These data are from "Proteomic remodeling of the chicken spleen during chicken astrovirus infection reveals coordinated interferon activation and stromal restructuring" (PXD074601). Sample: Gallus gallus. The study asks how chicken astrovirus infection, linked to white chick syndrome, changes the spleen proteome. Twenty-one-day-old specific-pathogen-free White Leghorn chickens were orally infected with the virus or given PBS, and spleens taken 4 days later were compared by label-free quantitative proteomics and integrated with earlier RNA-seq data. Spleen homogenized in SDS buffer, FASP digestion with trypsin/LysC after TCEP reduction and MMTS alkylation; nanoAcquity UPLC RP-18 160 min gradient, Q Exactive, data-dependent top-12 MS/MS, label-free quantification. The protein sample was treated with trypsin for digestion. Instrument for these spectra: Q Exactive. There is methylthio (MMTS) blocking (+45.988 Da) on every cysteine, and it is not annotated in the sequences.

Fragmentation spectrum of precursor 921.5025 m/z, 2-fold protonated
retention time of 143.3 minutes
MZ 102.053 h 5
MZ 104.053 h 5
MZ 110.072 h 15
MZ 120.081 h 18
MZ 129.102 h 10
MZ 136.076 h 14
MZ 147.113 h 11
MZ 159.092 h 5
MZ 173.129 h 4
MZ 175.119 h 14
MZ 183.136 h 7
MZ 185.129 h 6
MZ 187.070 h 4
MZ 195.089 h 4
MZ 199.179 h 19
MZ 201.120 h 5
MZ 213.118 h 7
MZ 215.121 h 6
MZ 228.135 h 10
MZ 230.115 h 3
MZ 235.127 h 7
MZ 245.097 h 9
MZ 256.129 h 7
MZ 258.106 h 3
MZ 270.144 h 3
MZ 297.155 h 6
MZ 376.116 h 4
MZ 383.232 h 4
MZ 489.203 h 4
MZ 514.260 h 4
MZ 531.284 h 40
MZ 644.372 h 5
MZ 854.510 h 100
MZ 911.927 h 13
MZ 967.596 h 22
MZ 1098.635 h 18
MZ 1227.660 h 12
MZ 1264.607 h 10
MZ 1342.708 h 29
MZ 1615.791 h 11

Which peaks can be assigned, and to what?
y1 +R at 175.119 | y5 at 531.284 | y6 +L at 644.372 | y8 +PL at 854.510 | y9 +L at 967.596 | y10 +M at 1098.635 | y12 +DE at 1342.708 | y5-NH3 at 514.260 | b4-H2O at 383.232 | a2 at 199.179 | internal PAT at 270.144 | internal DEM at 376.116 | internal DEML at 489.203 | Imm-M at 104.053

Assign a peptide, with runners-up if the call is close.
1. LISSVDEMLPLLPATSR, probability 0.99

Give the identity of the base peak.
That's y8 at m/z 854.510, in other words the last 8 residues (PLLPATSR), charge 1+.

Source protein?
Protein-tyrosine kinase 2-beta (PTK2B, A0A8V0XZ82), residues 1007 to 1023.

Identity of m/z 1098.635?
For m/z 1098.635, the assignment is y10: the last 10 residues (MLPLLPATSR), charge 1+.

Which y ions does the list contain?
y1, y5, y6, y8, y9, y10 and y12.